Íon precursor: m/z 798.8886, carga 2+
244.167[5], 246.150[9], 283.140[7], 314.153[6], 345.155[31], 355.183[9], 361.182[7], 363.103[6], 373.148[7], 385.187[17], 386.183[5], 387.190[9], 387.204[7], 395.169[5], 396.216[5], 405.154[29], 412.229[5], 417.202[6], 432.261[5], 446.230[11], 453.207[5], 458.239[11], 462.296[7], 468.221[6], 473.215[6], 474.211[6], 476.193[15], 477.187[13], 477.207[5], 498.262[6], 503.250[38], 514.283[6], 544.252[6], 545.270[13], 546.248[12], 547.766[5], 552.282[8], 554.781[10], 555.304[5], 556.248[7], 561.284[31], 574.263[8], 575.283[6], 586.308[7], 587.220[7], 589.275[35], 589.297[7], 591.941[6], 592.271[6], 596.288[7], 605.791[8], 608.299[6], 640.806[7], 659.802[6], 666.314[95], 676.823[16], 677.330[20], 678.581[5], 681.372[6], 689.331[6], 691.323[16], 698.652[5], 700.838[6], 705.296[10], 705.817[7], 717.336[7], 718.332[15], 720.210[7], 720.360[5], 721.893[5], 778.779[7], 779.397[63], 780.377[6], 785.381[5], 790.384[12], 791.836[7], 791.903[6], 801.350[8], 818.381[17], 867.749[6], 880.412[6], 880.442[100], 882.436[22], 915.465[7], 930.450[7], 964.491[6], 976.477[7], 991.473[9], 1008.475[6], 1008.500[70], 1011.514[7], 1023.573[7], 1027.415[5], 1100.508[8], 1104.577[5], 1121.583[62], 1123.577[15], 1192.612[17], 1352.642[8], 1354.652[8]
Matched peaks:
  246.15 y2 +AR
  446.23 y4 +AE
  503.25 y5 +G
  666.31 y6 +Y
  779.40 y7 +I
  880.44 y8 +T
  1008.50 y9 +Q
  1121.58 y10 +L
  1192.61 y11 +A
  1352.64 y12 +C[+57.0215]
  676.82 y12^2
  405.15 b3 +MLC[+57.0215]
  476.19 b4 +A
  589.28 b5 +L
  717.34 b6 +Q
  818.38 b7 +T
  991.47 y9-17
  552.28 y10-18^2
  801.35 b7-17
  561.28 a5
  790.38 parent-17^2
  345.16 int LC[+57.0215]A
  458.24 int LC[+57.0215]AL
  473.22 int C[+57.0215]ALQ
  677.33 y12^2 isotope
Interpretation: MLC[+57.0215]ALQTIYGAEAR
Chance of being right: 0.99
Alternative assignments: none in contention
PTMs: carbamidomethylation on C3
Elemental formula: C68H113N19O21S2
Error: -10.9 ppm
Cleavages seen: 10 of 13
Stretches of unproven order: M1-L2, A11-E12, A13-R14

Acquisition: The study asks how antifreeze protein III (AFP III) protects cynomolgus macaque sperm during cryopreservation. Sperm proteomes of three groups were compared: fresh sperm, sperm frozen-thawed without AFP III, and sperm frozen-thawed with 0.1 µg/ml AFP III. Enzyme: trypsin. Instrument: timsTOF Pro.